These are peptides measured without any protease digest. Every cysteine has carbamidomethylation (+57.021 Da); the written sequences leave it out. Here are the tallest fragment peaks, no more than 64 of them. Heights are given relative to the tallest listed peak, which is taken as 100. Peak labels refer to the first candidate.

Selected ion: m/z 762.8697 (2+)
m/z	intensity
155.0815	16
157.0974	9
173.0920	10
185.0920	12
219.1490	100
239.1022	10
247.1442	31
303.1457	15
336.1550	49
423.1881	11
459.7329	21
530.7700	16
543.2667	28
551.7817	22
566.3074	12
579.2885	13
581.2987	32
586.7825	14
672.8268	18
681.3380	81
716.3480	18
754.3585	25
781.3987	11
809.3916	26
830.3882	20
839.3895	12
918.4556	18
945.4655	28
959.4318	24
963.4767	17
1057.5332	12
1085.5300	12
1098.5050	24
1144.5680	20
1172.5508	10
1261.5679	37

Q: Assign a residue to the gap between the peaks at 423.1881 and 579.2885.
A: A residue mass of 156.1011, that of arginine (R), matches the observed gap of 156.1004.

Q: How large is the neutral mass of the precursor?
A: The neutral mass is 1523.725 Da, from (m/z − 1.00728) × 2.

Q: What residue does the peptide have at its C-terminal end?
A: Y (tyrosine).

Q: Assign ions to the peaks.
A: 239.1022 (y2+) | 336.1550 (y3+) | 423.1881 (y4+) | 579.2885 (y5+) | 716.3480 (y6+) | 830.3882 (y7+) | 959.4318 (y8+) | 247.1442 (b2+) | 566.3074 (b4+) | 809.3916 (b6+) | 551.7817 (b8++) | 1098.5050 (y9-NH3+) | 1261.5679 (y10-NH3+) | 1085.5300 (b8-NH3+) | 543.2667 (b8-NH3++) | 1172.5508 (b9-NH3+) | 586.7825 (b9-NH3++) | 219.1490 (a2+) | 781.3987 (a6+) | 754.3585 (parent-NH3++) | 155.0815 (PG internal) | 157.0974 (SP-CO internal) | 185.0920 (SP internal)

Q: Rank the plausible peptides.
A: FVYRENHRSPGY
Confidence: 0.99

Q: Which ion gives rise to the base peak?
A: mz=219.1490; ion=a2+; description=the first 2 residues (FV), charge 1+, minus CO

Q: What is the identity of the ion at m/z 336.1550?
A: The m/z 336.1550 peak is y3+, meaning the last 3 residues (PGY), charge 1+.

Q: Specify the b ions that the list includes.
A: b2, b4, b6 and b8.

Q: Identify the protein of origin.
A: Ribulose bisphosphate carboxylase small subunit, chloroplastic (RBCS, O65194, Medicago sativa), residues 107 to 118 (other genes whose proteins hold it: 1).